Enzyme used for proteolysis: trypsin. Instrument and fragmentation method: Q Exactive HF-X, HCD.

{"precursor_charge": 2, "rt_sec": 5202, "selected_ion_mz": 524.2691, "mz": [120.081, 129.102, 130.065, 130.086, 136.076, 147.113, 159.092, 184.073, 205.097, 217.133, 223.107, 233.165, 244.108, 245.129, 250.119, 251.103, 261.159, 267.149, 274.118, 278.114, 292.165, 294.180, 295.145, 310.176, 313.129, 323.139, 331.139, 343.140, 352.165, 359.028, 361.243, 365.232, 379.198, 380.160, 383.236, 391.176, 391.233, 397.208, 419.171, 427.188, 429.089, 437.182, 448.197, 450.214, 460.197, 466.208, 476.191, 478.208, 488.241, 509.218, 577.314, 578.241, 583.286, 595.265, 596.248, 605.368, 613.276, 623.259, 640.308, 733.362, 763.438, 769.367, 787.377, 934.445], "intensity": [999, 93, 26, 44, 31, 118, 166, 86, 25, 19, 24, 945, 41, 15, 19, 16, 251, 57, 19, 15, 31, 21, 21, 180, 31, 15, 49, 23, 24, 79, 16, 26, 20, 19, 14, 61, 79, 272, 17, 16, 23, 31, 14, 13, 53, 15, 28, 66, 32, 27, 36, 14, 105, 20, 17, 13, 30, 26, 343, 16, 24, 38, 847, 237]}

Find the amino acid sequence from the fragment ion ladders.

The neutral mass calculated from the precursor m/z 524.2691 and charge 2+ is 1046.524 Da.

Reading the y ions from the C-terminus, with water plus a proton (19.018) as the start:
y1 147.113: +128.095 = K
y2 310.176: +163.063 = Y
y3 397.208: +87.032 = S
y4 583.286: +186.078 = W
y5 640.308: +57.022 = G
y6 787.377: +147.069 = F
y7 934.445: +147.068 = F
What is left from the last y ion to MH+: 113.09 = L/I

Answer: the peptide is LFFGWSYK, with calculated mass 1046.523 Da. Caveat: nothing in these steps tells L from I.

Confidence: 0.99
Marked peaks: 120.08 [Imm-F], 129.10 [y1-H2O], 130.09 [y1-NH3], 136.08 [Imm-Y], 147.11 [y1], 159.09 [Imm-W], 205.10 [internal-FG], 223.11 [internal-SY-CO], 233.17 [a2], 244.11 [internal-GW], 251.10 [internal-SY], 261.16 [b2], 267.15 [internal-FF-CO], 274.12 [internal-WS], 292.17 [y2-H2O], 295.15 [internal-FF], 310.18 [y2], 313.13 [internal-GWS-H2O], 331.14 [internal-GWS], 352.17 [internal-FFG], 379.20 [y3-H2O], 391.18 [internal-FGW], 397.21 [y3], 419.17 [internal-WSY-H2O], 437.18 [internal-WSY], 478.21 [internal-FGWS], 583.29 [y4], 640.31 [y5], 769.37 [y6-H2O], 787.38 [y6], 934.45 [y7]